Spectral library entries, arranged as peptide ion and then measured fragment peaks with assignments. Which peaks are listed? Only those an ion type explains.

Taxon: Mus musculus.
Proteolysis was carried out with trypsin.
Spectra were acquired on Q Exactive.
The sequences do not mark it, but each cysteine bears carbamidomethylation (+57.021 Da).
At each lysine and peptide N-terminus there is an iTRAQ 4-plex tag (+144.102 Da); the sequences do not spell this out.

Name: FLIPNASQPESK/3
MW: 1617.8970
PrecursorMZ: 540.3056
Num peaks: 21
101.071 9 immonium Q
102.055 5 immonium E
120.081 69 immonium F
145.108 18 intact tag
199.108 8 int. PE-CO
212.103 20 int. PN
227.103 5 int. PE
283.140 7 int. PNA
291.215 69 y1
292.178 17 b1
302.675 17 y4^2
357.699 7 y5-H2O^2
378.247 62 y2
405.262 65 b2
489.280 14 y3-H2O
490.351 17 a3
507.290 24 y3
518.346 100 b3
604.344 82 y4
715.375 11 y5-NH3
729.443 18 b5
ID confidence: near certain

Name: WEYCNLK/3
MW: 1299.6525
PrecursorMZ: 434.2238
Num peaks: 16
133.043 26 immonium C(cam)
136.076 70 immonium Y
145.108 28 intact tag
159.092 17 immonium W
291.215 100 y1
303.195 3 a1
331.189 22 b1
404.299 24 y2
432.236 10 a2
460.232 48 b2
501.316 41 y3-NH3
518.343 11 y3
595.300 11 a3
623.295 21 b3
661.347 11 y4-NH3
897.368 3 b5
ID confidence: near certain